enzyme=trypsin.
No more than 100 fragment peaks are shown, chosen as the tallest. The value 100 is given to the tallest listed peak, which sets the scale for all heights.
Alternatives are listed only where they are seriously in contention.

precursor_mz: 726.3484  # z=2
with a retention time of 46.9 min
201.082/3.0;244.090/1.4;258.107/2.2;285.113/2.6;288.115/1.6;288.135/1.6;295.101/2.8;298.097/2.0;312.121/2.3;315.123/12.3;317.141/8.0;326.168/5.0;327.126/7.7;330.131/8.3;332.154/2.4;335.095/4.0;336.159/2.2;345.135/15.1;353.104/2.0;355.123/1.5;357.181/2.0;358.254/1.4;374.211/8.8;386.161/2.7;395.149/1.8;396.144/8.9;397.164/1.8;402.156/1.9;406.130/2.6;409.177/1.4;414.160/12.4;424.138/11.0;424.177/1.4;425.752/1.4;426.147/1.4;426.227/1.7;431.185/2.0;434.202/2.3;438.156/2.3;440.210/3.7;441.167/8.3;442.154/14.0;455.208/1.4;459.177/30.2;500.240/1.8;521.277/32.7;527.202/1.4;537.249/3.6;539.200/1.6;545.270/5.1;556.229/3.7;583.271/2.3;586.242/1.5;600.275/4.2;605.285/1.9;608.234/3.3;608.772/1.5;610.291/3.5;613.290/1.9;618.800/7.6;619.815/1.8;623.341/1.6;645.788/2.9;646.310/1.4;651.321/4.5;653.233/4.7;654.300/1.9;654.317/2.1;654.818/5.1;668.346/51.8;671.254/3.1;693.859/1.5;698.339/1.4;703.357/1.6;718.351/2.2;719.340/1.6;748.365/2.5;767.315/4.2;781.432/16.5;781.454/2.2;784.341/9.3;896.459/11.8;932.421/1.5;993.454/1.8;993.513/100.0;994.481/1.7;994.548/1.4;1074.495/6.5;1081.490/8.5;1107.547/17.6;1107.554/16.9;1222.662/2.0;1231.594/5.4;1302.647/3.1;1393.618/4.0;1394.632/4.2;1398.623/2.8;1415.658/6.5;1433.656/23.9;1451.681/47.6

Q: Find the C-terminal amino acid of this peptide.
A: Arginine, written R.

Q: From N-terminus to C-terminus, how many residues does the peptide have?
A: Residues: 13.

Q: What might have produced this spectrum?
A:
1) GSAQ[Deamidated]NPDIFFQAR (prob. 98%)

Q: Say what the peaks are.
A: y3 (374.211), y4 (521.277), y5 (668.346), y6 (781.432), y7 (896.459), y8 (993.513), y9 (1107.554), y10(2+) (618.800), y11(2+) (654.317), y12 (1394.632), b4 (345.135), b5 (459.177), b6 (556.229), b7 (671.254), b8 (784.341), y3-17 (357.181), y5-17 (651.321), y7-17(2+) (440.210), y9-18(2+) (545.270), y10-17(2+) (610.291), b4-18 (327.126), b5-18 (441.167), b5-17 (442.154), b6-17 (539.200), b8-17 (767.315), a4 (317.141), a5 (431.185), p (1451.681), Q[Deamidated]N internal (244.090), SAQ[Deamidated] internal (288.115), PDI internal (326.168), SAQ[Deamidated]N internal (402.156), PDIFFQ internal (748.365)

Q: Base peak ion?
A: That's y8 at m/z 993.513, in other words the last 8 residues (PDIFFQAR), charge 1+.

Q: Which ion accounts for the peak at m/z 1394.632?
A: Ion y12 is the peak at m/z 1394.632: the last 12 residues (SAQNPDIFFQAR), charge 1+.

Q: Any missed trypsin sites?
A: There are none.